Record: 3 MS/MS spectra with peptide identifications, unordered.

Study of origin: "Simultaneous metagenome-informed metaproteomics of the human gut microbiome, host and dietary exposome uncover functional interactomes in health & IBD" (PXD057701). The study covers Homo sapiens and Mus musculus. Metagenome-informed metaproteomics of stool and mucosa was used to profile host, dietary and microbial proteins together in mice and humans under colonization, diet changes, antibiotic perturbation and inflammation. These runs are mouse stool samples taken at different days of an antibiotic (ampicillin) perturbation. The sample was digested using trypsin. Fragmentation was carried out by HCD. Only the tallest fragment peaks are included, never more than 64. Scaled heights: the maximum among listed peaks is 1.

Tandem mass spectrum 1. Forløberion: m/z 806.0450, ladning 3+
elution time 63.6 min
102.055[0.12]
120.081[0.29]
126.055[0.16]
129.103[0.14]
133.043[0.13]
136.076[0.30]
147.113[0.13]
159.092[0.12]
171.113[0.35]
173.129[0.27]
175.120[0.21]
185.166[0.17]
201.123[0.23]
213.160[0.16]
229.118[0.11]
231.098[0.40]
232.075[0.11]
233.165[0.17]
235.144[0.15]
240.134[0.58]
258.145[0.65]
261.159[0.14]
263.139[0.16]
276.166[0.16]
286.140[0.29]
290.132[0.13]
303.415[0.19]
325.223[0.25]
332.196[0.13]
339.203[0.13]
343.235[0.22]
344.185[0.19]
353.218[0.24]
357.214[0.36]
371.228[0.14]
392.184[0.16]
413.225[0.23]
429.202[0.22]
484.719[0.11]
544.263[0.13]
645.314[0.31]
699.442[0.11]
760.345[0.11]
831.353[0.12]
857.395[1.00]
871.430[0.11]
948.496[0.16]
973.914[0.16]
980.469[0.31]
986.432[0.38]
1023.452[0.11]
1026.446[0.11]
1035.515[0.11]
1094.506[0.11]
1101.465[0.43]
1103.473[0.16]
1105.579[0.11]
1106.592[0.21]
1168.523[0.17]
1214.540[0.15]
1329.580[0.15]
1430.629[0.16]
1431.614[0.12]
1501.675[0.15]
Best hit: IGSIVGEVC[Carbamidomethyl]ATDLDEPDTMHTR
Probability correct: 99%
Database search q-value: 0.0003
Residues whose order the peaks leave open: I1-G2, G6-V8
Peak assignments: 102.055 (imm(E)), 133.043 (imm(C(cam))), 171.113 (b2), 173.129 (int. SI-CO), 175.120 (y1), 185.166 (int. IV-CO), 201.123 (int. SI), 213.160 (int. IV), 229.118 (int. EV), 232.075 (int. C[Carbamidomethyl]A), 240.134 (b3-H2O), 258.145 (b3), 276.166 (y2), 286.140 (int. VGE), 343.235 (a4), 353.218 (b4-H2O), 357.214 (int. GSIV), 371.228 (b4), 413.225 (y3), 429.202 (y7++), 484.719 (y8-H2O++), 544.263 (y4), 645.314 (y5), 760.345 (y6), 831.353 (y14++), 857.395 (y7), 973.914 (y17++), 986.432 (y8), 1023.452 (y18++), 1101.465 (y9), 1214.540 (y10), 1329.580 (y11), 1430.629 (y12), 1501.675 (y13)

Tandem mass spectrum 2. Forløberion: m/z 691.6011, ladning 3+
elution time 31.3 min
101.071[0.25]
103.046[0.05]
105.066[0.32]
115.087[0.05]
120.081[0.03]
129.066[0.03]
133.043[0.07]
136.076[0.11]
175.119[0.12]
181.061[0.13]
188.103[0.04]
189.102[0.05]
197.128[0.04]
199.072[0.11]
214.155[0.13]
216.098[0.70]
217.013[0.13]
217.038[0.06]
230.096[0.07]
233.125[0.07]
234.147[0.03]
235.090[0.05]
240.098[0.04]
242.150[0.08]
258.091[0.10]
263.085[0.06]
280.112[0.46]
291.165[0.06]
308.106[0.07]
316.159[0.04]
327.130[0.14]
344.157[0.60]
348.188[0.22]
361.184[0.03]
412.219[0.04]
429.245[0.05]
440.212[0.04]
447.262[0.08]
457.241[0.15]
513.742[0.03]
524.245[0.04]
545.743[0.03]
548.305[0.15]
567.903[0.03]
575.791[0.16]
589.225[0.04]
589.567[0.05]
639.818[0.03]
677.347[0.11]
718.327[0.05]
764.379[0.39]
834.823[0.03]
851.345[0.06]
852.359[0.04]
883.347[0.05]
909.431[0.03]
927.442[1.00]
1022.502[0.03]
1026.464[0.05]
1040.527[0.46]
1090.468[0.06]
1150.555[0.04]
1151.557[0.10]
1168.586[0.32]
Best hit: C[Carbamidomethyl]FPC[Carbamidomethyl]GSGGC[Carbamidomethyl]PQM[Oxidation]GHYADR
Probability correct: 90%
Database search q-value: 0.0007
Residues whose order the peaks leave open: C1-F2, C4-C9, P10-M12, G13-H14, A16-D17
Peak assignments: 101.071 (imm(Q)), 120.081 (imm(F)), 133.043 (a1), 136.076 (imm(Y)), 175.119 (y1), 280.112 (a2), 308.106 (b2), 344.157 (y3-NH3), 361.184 (y3), 513.742 (y9-CH4SO++), 524.245 (y4), 545.743 (y9++), 718.327 (y6), 834.823 (y15++), 851.345 (y16-CH4SO++), 883.347 (y16++), 1090.468 (y9)

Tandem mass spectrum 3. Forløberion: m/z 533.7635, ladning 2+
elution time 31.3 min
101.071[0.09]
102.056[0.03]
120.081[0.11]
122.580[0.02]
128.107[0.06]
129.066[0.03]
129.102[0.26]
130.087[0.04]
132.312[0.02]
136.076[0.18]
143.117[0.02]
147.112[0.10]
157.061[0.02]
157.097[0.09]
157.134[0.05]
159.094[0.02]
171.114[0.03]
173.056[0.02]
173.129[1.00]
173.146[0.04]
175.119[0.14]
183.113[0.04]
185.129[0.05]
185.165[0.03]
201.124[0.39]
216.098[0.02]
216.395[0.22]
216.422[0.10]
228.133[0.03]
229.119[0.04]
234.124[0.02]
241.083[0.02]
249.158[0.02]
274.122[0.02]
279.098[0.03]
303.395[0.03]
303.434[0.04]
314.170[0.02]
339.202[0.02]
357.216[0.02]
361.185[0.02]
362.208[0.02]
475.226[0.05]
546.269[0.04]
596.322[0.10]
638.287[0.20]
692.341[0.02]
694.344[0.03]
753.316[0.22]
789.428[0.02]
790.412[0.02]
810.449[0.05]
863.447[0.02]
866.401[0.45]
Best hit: TVIDYNGER
Probability correct: 95%
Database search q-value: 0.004
Residues whose order the peaks leave open: T1-V2, G7-E8
Peak assignments: 102.056 (imm(E)), 136.076 (imm(Y)), 173.129 (a2), 175.119 (y1), 183.113 (b2-H2O), 201.124 (b2), 229.119 (int. ID), 279.098 (int. DY), 361.185 (y3), 475.226 (y4), 638.287 (y5), 753.316 (y6), 866.401 (y7)